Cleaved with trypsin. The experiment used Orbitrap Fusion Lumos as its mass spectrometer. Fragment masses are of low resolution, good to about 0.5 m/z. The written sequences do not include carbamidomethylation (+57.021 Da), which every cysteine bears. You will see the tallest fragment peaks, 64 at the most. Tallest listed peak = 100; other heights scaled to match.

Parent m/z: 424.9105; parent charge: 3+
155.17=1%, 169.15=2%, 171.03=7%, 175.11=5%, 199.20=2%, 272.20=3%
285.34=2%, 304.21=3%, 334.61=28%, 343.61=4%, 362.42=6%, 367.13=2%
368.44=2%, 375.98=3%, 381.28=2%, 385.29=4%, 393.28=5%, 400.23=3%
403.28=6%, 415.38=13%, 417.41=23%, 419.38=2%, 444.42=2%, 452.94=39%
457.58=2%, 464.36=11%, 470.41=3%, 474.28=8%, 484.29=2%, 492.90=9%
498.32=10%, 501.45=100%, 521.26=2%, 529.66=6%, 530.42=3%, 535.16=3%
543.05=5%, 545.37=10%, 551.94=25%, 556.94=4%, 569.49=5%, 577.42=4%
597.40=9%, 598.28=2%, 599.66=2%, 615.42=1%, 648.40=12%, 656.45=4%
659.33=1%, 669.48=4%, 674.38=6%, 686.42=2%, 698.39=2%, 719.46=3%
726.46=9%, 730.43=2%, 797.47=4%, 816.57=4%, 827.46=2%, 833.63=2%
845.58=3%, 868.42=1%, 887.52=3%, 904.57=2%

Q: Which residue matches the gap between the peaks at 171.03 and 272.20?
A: That is a gap of 101.17, so it matches threonine (T) (residue mass 101.05).

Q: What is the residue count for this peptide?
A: The peptide has 12 residues.

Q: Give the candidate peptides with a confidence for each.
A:
1) GLTPAFANGIRR, 0.99

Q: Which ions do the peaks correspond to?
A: y1 (175.11), y6 (686.42), y7++ (417.41), y8 (904.57), y8++ (452.94), y10++ (551.94), b2 (171.03), b3 (272.20), b9++ (415.38), y4-NH3 (484.29), y5-H2O (597.40), y9+++ or y6-H2O++ (334.61), y4 or y9++ (501.45), y5-H2O M+1 (598.28)

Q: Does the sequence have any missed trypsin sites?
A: Cleavage did not occur after R11; the total is 1.

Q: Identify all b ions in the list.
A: b2, b3 and b9.

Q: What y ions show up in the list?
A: y1, y6, y7, y8 and y10.